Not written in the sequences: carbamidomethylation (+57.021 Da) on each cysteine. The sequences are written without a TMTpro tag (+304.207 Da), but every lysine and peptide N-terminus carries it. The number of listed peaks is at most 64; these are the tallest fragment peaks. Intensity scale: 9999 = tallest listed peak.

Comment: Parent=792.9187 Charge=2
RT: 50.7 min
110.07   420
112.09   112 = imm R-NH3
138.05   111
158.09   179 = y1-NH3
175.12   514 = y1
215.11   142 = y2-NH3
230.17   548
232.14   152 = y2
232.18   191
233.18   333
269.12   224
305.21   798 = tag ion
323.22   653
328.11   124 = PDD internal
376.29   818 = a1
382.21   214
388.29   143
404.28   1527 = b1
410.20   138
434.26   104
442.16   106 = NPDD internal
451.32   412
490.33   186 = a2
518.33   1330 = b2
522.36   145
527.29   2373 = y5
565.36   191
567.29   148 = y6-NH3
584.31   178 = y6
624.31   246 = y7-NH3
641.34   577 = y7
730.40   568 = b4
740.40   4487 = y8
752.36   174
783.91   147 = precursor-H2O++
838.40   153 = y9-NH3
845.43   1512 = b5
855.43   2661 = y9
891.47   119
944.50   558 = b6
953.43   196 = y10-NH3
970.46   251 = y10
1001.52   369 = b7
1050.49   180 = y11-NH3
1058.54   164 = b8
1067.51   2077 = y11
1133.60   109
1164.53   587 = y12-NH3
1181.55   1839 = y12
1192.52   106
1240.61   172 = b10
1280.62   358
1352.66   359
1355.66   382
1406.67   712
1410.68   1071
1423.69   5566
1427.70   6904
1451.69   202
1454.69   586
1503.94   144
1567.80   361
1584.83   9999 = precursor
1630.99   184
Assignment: VNPDDVGGE[-18.0106]ALGR, probability 85%
Calculated monoisotopic mass: 1583.8228 Da | Matched intensity: 63% | Cleavages seen: 11 of 12 | Neutral mass: 1583.823 Da

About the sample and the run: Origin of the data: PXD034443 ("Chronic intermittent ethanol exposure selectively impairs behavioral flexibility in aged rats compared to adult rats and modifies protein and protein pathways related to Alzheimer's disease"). The sample is from Rattus norvegicus. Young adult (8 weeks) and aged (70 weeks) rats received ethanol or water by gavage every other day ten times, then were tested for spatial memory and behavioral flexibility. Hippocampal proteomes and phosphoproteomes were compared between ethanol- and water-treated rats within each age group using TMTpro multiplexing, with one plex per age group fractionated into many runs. Experimental condition: material: hippocampus; time: aged (70 weeks old at start); tmt mix: ethanol gavage and water gavage rats; fraction: 18. Proteins were subjected to digestion with trypsin. For these measurements the instrument was Q Exactive HF.